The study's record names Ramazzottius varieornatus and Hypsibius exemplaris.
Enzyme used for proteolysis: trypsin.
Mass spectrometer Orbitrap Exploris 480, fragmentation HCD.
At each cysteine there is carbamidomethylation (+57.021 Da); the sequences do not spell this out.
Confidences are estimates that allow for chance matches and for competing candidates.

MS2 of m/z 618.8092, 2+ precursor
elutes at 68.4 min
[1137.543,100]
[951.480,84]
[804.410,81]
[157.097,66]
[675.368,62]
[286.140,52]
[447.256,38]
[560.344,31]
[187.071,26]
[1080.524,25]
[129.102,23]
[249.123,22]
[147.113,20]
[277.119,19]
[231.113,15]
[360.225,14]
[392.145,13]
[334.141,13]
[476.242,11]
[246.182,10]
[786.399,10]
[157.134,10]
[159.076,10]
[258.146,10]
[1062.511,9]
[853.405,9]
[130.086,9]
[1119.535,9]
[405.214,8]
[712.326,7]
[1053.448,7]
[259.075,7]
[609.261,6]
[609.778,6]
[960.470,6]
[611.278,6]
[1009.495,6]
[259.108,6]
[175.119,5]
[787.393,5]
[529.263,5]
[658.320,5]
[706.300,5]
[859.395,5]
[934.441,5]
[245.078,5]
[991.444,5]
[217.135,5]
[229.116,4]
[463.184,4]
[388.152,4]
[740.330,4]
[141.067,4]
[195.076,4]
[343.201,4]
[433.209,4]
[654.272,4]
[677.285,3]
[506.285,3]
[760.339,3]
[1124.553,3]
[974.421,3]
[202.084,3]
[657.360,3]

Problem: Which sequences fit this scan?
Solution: VGEFEDLSNVK
Probability correct: 0.99
Competing matches: none

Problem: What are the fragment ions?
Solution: a2 = 129.10 | y1-NH3 = 130.09 | y1 = 147.11 | b2 = 157.10 | internal-GE-CO = 159.08 | internal-GE = 187.07 | internal-SN = 202.08 | internal-DL = 229.12 | internal-ED = 245.08 | y2 = 246.18 | internal-EF-CO = 249.12 | a3 = 258.15 | internal-EF-H2O = 259.11 | internal-EF = 277.12 | b3 = 286.14 | internal-GEF = 334.14 | y3-NH3 = 343.20 | y3 = 360.23 | internal-FED = 392.15 | a4 = 405.21 | b4 = 433.21 | y4 = 447.26 | internal-GEFE = 463.18 | y8^2 = 476.24 | y5 = 560.34 | y6-H2O = 657.36 | y6 = 675.37 | b6 = 677.29 | y7-H2O = 786.40 | y7-NH3 = 787.39 | y7 = 804.41 | y8 = 951.48 | b9-NH3 = 974.42 | b9 = 991.44 | y9-H2O = 1062.51 | y9 = 1080.52 | y10-H2O = 1119.54 | y10 = 1137.54